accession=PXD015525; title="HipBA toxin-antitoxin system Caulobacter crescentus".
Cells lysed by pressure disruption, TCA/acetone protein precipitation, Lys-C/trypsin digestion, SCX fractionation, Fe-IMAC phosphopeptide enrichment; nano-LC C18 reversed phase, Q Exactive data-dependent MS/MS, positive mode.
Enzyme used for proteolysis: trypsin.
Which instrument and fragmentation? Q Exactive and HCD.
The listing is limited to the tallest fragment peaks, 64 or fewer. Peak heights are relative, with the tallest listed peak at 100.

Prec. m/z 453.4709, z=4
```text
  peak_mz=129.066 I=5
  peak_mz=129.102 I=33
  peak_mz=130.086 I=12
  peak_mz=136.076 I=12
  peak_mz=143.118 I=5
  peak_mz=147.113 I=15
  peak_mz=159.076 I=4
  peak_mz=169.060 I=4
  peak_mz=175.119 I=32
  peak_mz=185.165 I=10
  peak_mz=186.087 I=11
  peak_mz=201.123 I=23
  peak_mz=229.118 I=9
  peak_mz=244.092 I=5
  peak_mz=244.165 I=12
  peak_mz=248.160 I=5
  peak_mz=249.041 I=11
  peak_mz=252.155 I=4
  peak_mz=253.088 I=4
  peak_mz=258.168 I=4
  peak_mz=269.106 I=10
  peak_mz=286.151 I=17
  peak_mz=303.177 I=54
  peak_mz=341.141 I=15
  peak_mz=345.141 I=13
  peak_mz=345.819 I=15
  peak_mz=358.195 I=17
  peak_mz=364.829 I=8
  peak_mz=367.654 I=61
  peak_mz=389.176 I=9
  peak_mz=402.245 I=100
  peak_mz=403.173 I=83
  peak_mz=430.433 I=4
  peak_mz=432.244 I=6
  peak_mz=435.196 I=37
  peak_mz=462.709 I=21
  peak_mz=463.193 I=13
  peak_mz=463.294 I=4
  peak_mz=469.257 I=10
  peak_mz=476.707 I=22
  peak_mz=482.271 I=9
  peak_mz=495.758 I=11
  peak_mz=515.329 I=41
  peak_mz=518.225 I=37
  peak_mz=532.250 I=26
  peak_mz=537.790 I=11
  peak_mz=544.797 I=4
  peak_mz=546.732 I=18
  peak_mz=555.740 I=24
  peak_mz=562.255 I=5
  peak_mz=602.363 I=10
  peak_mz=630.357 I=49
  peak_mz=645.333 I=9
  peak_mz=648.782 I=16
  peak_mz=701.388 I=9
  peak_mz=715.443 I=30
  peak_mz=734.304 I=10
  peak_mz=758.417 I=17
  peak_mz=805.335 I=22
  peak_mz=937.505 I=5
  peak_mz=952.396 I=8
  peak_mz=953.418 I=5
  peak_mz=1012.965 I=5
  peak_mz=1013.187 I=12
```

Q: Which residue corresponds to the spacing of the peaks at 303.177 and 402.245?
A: Delta = 99.068; match: valine (V) (residue mass 99.068).

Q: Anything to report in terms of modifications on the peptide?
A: Modifications to report: none.

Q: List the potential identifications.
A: HMGHVGDAFTGADLVQR
Probability correct: 0.99

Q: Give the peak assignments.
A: 175.119: y1+ +R | 303.177: y2+ +Q | 402.245: y3+ +V | 515.329: y4+ +L | 258.168: y4++ | 630.357: y5+ +D | 701.388: y6+ +A | 758.417: y7+ +G | 269.106: b2+ +HM | 562.255: b5+ +GHV | 734.304: b7+ +GD | 367.654: b7++ | 805.335: b8+ +A | 403.173: b8++ | 476.707: b9++ +F | 555.740: b11++ +TG | 286.151: y2-NH3+ | 518.225: b10-H2O++ | 546.732: b11-H2O++ | 129.066: internal GA | 159.076: internal TG | 201.123: internal DL-CO | 229.118: internal DL | 244.092: internal GDA | 345.141: internal TGAD
Likely also present: RYDPILARLDK (3+, m/z 453.93): 147.113: y1+ | 435.196: b3+ | 532.250: b4+ | 602.363: y5+ | 645.333: b5+ | 715.443: y6+